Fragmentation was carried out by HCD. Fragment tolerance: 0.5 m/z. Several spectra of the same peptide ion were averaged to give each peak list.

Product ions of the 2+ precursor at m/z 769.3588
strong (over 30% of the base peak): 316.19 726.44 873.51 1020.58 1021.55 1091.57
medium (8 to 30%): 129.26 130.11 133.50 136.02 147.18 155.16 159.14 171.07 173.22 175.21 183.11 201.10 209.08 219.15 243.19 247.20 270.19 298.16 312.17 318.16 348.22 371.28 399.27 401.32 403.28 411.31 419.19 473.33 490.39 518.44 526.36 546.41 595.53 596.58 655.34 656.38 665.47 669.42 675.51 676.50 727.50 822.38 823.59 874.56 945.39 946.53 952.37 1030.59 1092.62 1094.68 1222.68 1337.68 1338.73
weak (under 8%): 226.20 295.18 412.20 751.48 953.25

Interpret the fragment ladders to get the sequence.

Since the precursor at m/z 769.3588 has charge 2+, its neutral mass is 1536.703 Da.

The y ions, taken from the C-terminus, build up from water plus a proton (19.018):
y1 175.21: +156.19 = R
y2 312.17: +136.96 = H
y3 411.31: +99.14 = V
y4 526.36: +115.05 = D
y5 655.34: +128.98 = E
y6 726.44: +71.10 = A
y7 873.51: +147.07 = F
y8 1020.58: +147.07 = F
y9 1091.57: +70.99 = A
y10 1222.68: +131.11 = M
y11 1337.68: +115.00 = D
From the last y ion up to MH+: 200.03 = possibly A + E, or C + P, or L/I + S, or T + V (order not shown)

Start at 1.007 (a proton) and follow the b series from the N-terminus:
b2 201.10: +200.09 = possibly A + E, or C + P, or L/I + S, or T + V (order not shown)
b3 316.19: +115.09 = D
b5 518.44: +202.25 = possibly A + M, or C + V, or D + S, or T + T (order not shown)
b6 665.47: +147.03 = F

What the steps support is <gap 200.09>DMAFFAEDVHR; they leave the rest open.

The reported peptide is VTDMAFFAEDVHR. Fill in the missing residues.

Gap 200.09 -> VT (200.116)
Total: 1536.703 Da calculated, 1536.703 Da from the precursor.

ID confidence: 99%
Ions assigned: y1 175.21 | y2 312.17 | y3 411.31 | y4 526.36 | y5 655.34 | y6 726.44 | y7 873.51 | y8 1020.58 | y9 1091.57 | y9++ 546.41 | y10 1222.68 | y11 1337.68 | y11++ 669.42 | b2 201.10 | b3 316.19 | b5 518.44 | b6 665.47 | y2-NH3 295.18 | b2-H2O 183.11 | b3-H2O 298.16 | a2 173.22 | a4 419.19 | a5 490.39 | y3 iso1 412.20 | y5 iso1 656.38 | y6 iso1 727.50 | y7 iso1 874.56 | y8 iso1 1021.55 | y9 iso1 1092.62 | y11 iso1 1338.73